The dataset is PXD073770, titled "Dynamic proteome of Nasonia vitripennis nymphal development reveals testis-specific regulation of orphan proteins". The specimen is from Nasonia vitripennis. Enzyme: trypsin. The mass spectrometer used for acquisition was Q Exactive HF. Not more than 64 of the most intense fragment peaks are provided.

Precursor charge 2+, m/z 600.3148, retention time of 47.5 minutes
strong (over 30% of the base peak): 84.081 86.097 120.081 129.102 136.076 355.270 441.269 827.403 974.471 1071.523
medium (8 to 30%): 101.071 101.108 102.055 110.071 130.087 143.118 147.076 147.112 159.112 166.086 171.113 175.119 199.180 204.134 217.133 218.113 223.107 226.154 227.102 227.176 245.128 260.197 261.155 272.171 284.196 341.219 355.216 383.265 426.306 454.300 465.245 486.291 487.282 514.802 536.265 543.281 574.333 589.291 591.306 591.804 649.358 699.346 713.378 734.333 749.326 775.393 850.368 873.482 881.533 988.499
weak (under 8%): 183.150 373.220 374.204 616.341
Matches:
1) KPFGASFGFGGK | very strong, 99%
Share of listed intensity explained: 43%
Cleavages seen: 8 of 11
Observed mass: 1198.615 Da
Annotation:
147.112 → y1+ +K
204.134 → y2+ +G
261.155 → y3+ +G
465.245 → y5+ +GF
699.346 → y7+ +SF
827.403 → y9+ +GA
974.471 → y10+ +F
1071.523 → y11+ +P
536.265 → y11++
226.154 → b2+ +KP
373.220 → b3+ +F
129.102 → y1-H2O+
130.087 → y1-NH3+
355.216 → b3-H2O+
101.108 → a1+
591.306 → prec-H2O++
591.804 → prec-NH3++
84.081 → immonium K-NH3
120.081 → immonium F
Probably mixed in: LKADGIDFSTC(+57.02)SETPR, 3+, precursor 599.62. Ions: y1+ 175.119, y2+ 272.171, y5+ 589.291, b7+ 713.378, y6+ 749.326, y7+ 850.368